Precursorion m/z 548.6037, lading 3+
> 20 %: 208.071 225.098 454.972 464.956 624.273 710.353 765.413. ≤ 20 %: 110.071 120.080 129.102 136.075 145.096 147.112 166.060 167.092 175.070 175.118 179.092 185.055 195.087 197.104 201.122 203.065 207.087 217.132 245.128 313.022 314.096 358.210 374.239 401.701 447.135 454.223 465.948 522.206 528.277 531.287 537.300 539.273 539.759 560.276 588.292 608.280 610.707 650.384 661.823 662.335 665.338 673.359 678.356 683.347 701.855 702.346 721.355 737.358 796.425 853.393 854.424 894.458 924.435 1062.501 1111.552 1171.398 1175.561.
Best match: SHPFLSTHLGSSM[+15.9949]AR, 98%
Modifications: oxidation on M13
Explained intensity: 54%
Measured neutral mass: 1642.789 Da
Ion assignments: 175.118 [y1], 624.273 [y6], 737.358 [y7], 1062.501 [y10], 588.292 [y11++], 661.823 [y12++], 710.353 [y13++], 225.098 [b2], 454.223 [b8++], 539.273 [b10++], 560.276 [y6-CH4SO], 673.359 [y7-CH4SO], 678.356 [y13-CH4SO++], 207.087 [b2-H2O], 197.104 [a2], 175.070 [int(SS)], 201.122 [int(LS)], 217.132 [int(PF-CO)], 245.128 [int(PF)], 358.210 [int(PFL)], 683.347 [int(PFLSTH)], 110.071 [imm H], 120.080 [imm F]

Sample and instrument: Organism(s): Homo sapiens. Precursors were fragmented using HCD.